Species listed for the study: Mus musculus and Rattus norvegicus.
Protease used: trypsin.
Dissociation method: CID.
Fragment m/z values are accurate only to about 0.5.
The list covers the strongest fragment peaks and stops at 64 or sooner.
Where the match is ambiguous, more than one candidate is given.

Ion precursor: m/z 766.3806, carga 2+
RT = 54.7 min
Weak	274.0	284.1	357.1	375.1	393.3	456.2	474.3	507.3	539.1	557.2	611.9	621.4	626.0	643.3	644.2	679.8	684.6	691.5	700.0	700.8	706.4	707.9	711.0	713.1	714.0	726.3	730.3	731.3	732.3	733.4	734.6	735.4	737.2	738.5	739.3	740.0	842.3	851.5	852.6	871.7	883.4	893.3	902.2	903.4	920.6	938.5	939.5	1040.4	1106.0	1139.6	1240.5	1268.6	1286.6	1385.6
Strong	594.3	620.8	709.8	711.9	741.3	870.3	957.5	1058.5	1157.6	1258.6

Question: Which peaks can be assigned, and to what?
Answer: y3 +FVK (393.3), y5 +GG (507.3), y6 +S (594.3), y7 +F (741.3), y8 +E (870.3), y9 +S (957.5), y10 +T (1058.5), y11 +V (1157.6), y12 +T (1258.6), y13++ +C[Carbamidomethyl] (709.8), b2 +IC[Carbamidomethyl] (274.0), b3 +T (375.1), b4 +V (474.3), b8 (938.5), b12 (1286.6), b13 +V (1385.6), y10-H2O (1040.4), y12-H2O (1240.5), y12-H2O++ (620.8), y13-H2O++ (700.8), b3-H2O (357.1), b4-H2O (456.2), b5-H2O (557.2), b6-H2O (644.2), b12-H2O (1268.6)

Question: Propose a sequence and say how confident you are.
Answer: {"IC[Carbamidomethyl]TVTSEFSGGFVK": 0.99}

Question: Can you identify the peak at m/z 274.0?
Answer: The peak at m/z 274.0 is the ion b2, which here means the first 2 residues (IC), charge 1+.

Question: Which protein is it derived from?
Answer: NACHT and WD repeat domain-containing protein 2 (Nwd2, Q6P5U7, Mus musculus), residues 1133 to 1146 (other genes whose proteins hold it: 1).

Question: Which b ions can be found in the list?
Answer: b2, b3, b4, b8, b12 and b13.

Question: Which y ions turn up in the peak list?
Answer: y3, y5, y6, y7, y8, y9, y10, y11, y12 and y13.